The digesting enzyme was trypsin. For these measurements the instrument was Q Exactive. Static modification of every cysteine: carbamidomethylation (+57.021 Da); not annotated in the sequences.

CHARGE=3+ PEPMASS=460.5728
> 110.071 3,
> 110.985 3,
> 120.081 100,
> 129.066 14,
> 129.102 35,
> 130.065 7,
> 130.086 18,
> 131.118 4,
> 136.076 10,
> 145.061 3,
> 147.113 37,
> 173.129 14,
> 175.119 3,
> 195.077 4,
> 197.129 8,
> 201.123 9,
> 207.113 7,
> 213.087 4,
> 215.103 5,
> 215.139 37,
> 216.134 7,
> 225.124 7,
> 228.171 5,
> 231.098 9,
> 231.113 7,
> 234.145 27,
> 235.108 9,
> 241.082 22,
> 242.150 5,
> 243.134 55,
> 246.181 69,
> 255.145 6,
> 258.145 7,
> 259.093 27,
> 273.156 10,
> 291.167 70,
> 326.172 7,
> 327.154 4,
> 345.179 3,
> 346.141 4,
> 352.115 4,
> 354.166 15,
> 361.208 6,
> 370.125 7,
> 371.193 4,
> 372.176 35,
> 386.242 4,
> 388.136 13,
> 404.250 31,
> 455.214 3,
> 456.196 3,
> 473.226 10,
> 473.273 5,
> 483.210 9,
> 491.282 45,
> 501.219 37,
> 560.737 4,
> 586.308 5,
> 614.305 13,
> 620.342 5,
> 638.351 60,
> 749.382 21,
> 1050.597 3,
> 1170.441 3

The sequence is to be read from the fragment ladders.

Precursor m/z 460.5728 at 3+ works out to 1378.697 Da neutral mass.

y ladder (C-terminus first), start = water + proton (19.018):
y1 147.113: +128.095 = K
y2 234.145: +87.032 = S
y3 291.167: +57.022 = G
y4 404.250: +113.083 = L/I
y5 491.282: +87.032 = S
y6 638.351: +147.069 = F
Intact peptide (MH+) less the final y ion: 741.35 = unidentified residues

b series from the N-terminal end, starting value H+ (1.007):
b2 243.134: +242.127 = a gap that could be E + L/I, or K + N
b3 372.176: +129.042 = E
b4 501.219: +129.043 = E
b5 614.305: +113.086 = L/I

Given the precursor mass, the b ion at 614.305 and the y ion at 638.351 break bonds that are 128.06 apart: Q

Sequence with mass gaps: [242.127 Da]EELQFSLGSK. I and L are not distinguished.

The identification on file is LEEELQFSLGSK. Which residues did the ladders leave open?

- LE: calculated 242.127, observed 242.127
Its calculated mass is 1378.698 Da, and the precursor gives 1378.697.

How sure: confident
Matched peaks: Imm-F = 120.081, y3 = 291.167, y6 = 638.351, b2 = 243.134, y5 = 491.282, b4 = 501.219, y1 = 147.113, a2 = 215.139, b3 = 372.176, y1-H2O = 129.102, y4 = 404.250, y2 = 234.145, int(EE) = 259.093, int(EE-H2O) = 241.082, y7-NH3 = 749.382, y1-NH3 = 130.086, b3-H2O = 354.166, int(SL-CO) = 173.129, b5 = 614.305, int(EEE) = 388.136, y3-H2O = 273.156, a4 = 473.226, int(SL) = 201.123, int(FS) = 235.108, b4-H2O = 483.210, int(EE-CO) = 231.098, int(EEE-H2O) = 370.125, y2-H2O = 216.134, int(FS-CO) = 207.113, b2-H2O = 225.124, int(SLG) = 258.145, a5 = 586.308, y5-H2O = 473.273, int(LQ) = 242.150, y6-H2O = 620.342, y4-H2O = 386.242, int(ELQ) = 371.193, int(SLGS) = 345.179, int(GS) = 145.061